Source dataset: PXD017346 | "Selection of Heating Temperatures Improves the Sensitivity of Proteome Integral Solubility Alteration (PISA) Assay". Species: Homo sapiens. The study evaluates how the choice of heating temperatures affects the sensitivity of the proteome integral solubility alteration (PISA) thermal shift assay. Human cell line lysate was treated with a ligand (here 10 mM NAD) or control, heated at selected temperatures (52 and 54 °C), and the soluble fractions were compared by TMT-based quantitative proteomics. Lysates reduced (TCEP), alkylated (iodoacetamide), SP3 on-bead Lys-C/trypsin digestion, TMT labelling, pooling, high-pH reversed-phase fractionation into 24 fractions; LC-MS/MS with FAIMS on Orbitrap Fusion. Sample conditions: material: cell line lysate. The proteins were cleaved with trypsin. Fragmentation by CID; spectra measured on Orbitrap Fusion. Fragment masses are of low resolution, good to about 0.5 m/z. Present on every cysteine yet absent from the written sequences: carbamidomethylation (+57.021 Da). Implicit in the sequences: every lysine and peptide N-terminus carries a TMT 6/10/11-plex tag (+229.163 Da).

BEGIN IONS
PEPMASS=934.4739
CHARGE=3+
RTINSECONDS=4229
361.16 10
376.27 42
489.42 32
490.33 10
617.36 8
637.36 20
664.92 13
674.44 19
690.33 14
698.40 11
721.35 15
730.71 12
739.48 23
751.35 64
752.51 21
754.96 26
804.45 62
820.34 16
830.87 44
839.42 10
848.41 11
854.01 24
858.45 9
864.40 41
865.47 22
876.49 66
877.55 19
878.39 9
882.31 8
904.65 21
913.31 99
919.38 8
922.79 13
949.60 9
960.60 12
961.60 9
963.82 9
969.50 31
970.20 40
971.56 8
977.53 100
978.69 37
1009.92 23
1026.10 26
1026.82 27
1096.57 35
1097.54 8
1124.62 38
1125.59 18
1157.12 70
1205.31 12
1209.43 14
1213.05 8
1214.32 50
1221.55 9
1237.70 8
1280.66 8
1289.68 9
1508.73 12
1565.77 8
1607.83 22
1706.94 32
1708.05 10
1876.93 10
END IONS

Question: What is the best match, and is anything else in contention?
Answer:
- SELMSVTPNTGMSLFIINFEEGR (0.99)

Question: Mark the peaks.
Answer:
y8 or b7: 977.53
y16^2 or b15^2: 913.31
b6: 876.49
y6: 751.35
y6^2: 376.27
y7: 864.40
y9: 1124.62
y8^2 or b7^2: 489.42
b16^2: 969.50
b17^2: 1026.10
b12^2: 739.48
y7 M+1: 865.47
y6 M+1: 752.51
y5: 637.36
b6 M+1: 877.55
y9 M+1: 1125.59
b4: 690.33
b11-H2O^2: 664.92
b14^2: 839.42
y3: 361.16
b6-H2O: 858.45
y17^2: 963.82
b20^2: 1221.55
b10: 1289.68
y10: 1237.70

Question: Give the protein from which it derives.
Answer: Fructose-2,6-bisphosphatase TIGAR (TIGAR, Q9NQ88), residues 224 to 246.

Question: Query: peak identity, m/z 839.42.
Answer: m/z: 839.42 | Ion: b14^2 | Description: the first 14 residues (SELMSVTPNTGMSL), charge 2+

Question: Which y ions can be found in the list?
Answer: y3, y5, y6, y7, y9, y10 and y17.

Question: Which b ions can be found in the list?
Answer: b4, b6, b10, b12, b14, b16, b17 and b20.